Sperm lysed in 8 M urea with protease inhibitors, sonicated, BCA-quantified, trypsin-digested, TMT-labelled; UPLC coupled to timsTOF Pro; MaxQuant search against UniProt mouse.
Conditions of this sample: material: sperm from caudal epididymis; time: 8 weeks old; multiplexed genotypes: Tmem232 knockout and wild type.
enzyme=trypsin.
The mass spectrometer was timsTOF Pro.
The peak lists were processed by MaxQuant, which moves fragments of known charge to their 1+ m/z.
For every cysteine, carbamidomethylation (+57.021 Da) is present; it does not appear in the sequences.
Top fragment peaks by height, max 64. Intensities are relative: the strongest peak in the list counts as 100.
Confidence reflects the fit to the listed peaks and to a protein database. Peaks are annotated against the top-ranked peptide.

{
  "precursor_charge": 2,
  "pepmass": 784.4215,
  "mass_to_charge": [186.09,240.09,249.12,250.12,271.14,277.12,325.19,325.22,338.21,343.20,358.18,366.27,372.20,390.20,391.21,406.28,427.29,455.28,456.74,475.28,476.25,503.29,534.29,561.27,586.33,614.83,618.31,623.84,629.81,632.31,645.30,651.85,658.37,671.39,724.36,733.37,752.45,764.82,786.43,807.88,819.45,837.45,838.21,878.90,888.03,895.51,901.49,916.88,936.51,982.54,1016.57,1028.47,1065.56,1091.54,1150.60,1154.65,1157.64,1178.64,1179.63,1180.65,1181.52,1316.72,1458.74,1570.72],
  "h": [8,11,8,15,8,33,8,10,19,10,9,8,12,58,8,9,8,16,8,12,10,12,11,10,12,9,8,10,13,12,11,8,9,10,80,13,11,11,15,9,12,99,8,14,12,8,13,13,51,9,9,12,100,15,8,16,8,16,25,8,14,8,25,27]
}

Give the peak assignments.
476.25 [y4], 724.36 [y6], 837.45 [y7], 936.51 [y8], 1065.56 [y9], 1178.64 [y10], 277.12 [b2], 390.20 [b3], 503.29 [b4], 819.45 [y7-H2O], 249.12 [a2]

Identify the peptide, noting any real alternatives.
FELLEVLTFDSVR, probability 99%

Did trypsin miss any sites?
Missed cleavages: none.